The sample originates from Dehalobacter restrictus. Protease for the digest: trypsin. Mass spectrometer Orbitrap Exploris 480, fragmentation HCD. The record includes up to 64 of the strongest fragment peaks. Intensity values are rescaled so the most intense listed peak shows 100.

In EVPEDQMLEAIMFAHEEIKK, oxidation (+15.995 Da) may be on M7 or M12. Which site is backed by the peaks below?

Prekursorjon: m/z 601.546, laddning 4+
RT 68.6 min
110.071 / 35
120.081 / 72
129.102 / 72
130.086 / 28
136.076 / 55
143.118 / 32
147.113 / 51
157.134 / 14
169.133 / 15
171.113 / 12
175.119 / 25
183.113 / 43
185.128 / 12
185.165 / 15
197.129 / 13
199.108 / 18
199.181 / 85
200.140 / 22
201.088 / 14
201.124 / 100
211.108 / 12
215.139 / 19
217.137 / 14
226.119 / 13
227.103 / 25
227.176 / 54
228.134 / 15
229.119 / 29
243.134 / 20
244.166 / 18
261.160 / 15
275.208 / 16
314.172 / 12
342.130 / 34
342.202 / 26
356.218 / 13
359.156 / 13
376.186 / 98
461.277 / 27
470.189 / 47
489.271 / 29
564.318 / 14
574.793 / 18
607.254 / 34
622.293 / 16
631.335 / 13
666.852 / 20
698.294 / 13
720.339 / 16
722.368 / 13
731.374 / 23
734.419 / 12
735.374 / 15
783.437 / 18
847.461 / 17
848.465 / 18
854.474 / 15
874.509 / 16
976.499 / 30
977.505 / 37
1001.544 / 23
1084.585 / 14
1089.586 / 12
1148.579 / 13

y9(2+) at 574.793, y11(2+) at 666.852 and y12(2+) at 731.374: consistent with M12, not with M7. site: M12 | peptide: EVPEDQMLEAIM[Oxidation]FAHEEIKK.

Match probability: 99%
Peak identities:
110.07 → imm. H
120.08 → imm. F
129.10 → y1-H2O
130.09 → y1-NH3
147.11 → y1
201.12 → a2
211.11 → b2-H2O
229.12 → b2
275.21 → y2
314.17 → internal-LEA
342.13 → internal-PED
470.19 → internal-PEDQ
574.79 → y9(2+)
631.34 → y10(2+)
666.85 → y11(2+)
698.29 → b6
722.37 → y12-H2O(2+)
731.37 → y12(2+)
783.44 → y6
854.47 → y7
1001.54 → y8
1084.59 → y9-CH4SO
1148.58 → y9
Likely also present: LLELIANDFR, 2+, precursor 602.34. Ions: y1 175.12, b2 227.18, b3 356.22, y5 622.29, y7 848.47, y8 977.51